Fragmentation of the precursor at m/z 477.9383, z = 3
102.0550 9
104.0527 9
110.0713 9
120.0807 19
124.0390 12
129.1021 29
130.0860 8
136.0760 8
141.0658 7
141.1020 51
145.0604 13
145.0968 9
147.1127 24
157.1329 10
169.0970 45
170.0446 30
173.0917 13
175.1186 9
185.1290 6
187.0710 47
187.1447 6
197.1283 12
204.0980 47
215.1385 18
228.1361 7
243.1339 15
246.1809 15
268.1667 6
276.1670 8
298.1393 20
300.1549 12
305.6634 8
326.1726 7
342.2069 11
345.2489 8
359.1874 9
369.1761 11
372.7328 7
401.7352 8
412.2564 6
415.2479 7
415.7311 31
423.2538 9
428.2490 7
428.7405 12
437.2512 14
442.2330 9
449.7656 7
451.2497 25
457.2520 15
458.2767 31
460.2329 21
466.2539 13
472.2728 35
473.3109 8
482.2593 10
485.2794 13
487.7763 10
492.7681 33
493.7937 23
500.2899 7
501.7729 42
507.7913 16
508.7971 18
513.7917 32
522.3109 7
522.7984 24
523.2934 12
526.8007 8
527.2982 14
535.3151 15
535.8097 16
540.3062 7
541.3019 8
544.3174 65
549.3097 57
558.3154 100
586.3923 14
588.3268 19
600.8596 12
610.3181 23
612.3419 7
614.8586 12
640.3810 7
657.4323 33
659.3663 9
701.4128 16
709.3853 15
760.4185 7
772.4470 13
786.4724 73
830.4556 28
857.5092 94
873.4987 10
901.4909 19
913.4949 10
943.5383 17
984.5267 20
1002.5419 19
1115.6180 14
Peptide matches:
1. RAMTKLEITAINA - near certain
PTMs: none; Precursor error: +1.1 ppm; Backbone bonds with an ion: 9 of 12; Precursor neutral mass: 1430.793 Da
Interpreted peaks: [(558.3154, "b10^2"), (549.3097, "b10-H2O^2"), (187.0710, "y2-NH3"), (204.0980, "y2"), (472.2728, "b8^2"), (513.7917, "b9-H2O^2"), (415.7311, "b7^2"), (830.4556, "b7"), (522.7984, "b9^2"), (460.2329, "b4"), (588.3268, "b5"), (943.5383, "b8"), (701.4128, "b6"), (1115.6180, "b10"), (614.8586, "b11^2"), (300.1549, "y3-NH3"), (342.2069, "b6-H2O^2"), (102.0550, "imm(E)"), (104.0527, "imm(M)"), (359.1874, "b3")]

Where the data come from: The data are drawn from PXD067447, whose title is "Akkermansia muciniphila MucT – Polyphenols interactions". The material is from Akkermansia muciniphila ATCC BAA-835. Experimental condition: strain: MucT (ATCC BAA-835); material: cells; medium: basal medium; treatment: vehicle control; time: 21 h. Proteins were proteolysed with trypsin. Spectra were acquired by HCD fragmentation; the instrument was Orbitrap Exploris 480.